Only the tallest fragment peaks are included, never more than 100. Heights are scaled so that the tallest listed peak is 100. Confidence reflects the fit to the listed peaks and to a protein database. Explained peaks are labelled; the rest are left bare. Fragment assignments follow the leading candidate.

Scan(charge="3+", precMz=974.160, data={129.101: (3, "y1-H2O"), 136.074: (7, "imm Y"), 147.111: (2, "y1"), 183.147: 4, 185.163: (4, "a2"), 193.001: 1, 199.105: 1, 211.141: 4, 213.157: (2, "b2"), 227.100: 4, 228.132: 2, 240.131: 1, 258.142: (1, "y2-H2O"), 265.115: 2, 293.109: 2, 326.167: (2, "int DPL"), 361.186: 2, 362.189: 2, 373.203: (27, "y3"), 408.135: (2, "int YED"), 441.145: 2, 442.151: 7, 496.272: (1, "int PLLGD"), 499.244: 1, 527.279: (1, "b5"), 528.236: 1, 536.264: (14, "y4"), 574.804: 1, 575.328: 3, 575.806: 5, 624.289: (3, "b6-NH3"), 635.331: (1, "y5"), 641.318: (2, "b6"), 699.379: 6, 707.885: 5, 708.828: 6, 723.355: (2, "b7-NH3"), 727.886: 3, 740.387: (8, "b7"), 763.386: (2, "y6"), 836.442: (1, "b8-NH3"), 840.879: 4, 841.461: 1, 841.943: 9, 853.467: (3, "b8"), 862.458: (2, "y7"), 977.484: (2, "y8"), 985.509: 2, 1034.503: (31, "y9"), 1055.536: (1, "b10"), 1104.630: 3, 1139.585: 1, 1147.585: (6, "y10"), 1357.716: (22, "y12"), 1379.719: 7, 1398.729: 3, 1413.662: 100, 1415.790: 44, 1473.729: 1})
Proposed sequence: VIENANVIMATYEDPLLGDVQVYPEK
Assignment confidence: 99%
Other contenders: nothing close
Modifications: none; Formula: C131H206N30O43S; Matched intensity: 39%; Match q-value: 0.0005; Protein's organism: Arabidopsis thaliana

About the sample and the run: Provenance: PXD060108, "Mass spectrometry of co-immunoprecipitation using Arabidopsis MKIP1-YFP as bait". The specimen is from Arabidopsis thaliana. Conditions of this sample: strain: Col-0; extract: anti-YFP co-immunoprecipitate. The enzyme used for digestion was trypsin. Run on Q Exactive. Charge deconvolution was applied to those fragments whose charge was readable.